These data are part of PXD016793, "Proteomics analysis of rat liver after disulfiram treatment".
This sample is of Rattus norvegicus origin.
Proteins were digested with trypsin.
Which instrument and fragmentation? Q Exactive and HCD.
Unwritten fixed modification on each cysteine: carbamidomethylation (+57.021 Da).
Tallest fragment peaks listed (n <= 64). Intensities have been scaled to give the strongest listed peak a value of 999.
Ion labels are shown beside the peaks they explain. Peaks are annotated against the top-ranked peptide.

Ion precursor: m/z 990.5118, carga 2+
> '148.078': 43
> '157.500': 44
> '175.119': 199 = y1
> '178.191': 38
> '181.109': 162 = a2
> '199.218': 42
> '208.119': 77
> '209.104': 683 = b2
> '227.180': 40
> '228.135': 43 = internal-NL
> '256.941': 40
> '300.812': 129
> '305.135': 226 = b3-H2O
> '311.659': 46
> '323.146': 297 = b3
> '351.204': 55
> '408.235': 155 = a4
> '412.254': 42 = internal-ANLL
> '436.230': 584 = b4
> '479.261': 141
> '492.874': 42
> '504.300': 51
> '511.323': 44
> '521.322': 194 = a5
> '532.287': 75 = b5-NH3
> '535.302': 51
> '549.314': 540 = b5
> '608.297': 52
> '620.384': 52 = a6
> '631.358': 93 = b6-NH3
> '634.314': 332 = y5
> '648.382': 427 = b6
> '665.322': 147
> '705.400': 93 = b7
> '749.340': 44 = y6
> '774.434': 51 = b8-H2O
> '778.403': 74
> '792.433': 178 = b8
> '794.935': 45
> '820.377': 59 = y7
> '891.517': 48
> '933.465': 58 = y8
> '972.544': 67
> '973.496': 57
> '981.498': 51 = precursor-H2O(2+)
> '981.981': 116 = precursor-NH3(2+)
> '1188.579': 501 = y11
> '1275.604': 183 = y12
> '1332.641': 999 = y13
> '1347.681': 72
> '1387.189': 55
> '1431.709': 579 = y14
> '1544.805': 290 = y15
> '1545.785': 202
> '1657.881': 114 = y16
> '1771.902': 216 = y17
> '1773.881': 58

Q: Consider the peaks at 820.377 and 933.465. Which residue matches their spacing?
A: The separation is 113.088, consistent with leucine or isoleucine (L/I) at residue mass 113.084.

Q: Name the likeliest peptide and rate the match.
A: HANLLVGSPSALADQTTER, probability 99%

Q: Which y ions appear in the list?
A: y1, y5, y6, y7, y8, y11, y12, y13, y14, y15, y16 and y17.